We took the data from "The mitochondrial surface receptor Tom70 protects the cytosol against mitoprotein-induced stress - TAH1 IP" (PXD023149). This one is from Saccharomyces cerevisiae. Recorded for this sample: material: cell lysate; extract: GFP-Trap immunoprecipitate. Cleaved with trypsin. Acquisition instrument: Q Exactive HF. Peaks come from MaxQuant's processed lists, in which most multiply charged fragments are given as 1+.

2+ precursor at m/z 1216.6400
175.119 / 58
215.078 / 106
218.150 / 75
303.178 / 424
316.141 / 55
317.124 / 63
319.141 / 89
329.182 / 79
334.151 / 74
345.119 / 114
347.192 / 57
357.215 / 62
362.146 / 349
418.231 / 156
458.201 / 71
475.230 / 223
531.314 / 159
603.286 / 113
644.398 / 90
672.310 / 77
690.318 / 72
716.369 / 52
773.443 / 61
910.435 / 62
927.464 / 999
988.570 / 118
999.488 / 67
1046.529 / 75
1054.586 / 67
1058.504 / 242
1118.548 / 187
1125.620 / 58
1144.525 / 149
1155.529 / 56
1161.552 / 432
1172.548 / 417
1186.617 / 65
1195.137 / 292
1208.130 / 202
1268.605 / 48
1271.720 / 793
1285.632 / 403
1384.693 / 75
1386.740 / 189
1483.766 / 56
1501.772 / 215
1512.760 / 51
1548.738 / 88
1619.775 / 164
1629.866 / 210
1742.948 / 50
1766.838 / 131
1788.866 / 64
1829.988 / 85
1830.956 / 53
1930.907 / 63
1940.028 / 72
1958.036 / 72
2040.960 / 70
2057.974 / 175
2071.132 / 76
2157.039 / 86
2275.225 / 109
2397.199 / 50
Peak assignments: 218.150 is y2 +AK, 347.192 is y3 +E, 418.231 is y4 +A, 531.314 is y5 +L, 644.398 is y6 +I, 773.443 is y7 +E, 988.570 is y9 +SK, 1271.720 is y12 +PSV, 1386.740 is y13 +D, 1501.772 is y14 +D, 1629.866 is y15 +K, 1742.948 is y16 +L, 1829.988 is y17 +S, 1958.036 is y18 +Q, 2071.132 is y19 +I, 2275.225 is y21 +GF, 215.078 is b2 +(+43.01)-NG, 362.146 is b3 +F, 475.230 is b4 +I, 603.286 is b5 +Q, 690.318 is b6 +S, 1046.529 is b9 +LKD, 1161.552 is b10 +D, 1788.866 is b16, 329.182 is y3-H2O, 1483.766 is y14-H2O, 1940.028 is y18-H2O, 345.119 is b3-NH3, 458.201 is b4-NH3, 672.310 is b6-H2O, 1144.525 is b10-NH3, 334.151 is a3, 1208.130 is prec-NH3++, 357.215 is internal-LKD
Proposed peptide: (+43.01)-NGFIQSLKDDPSVSKEILAEAK (80%); another sequence or form (20%)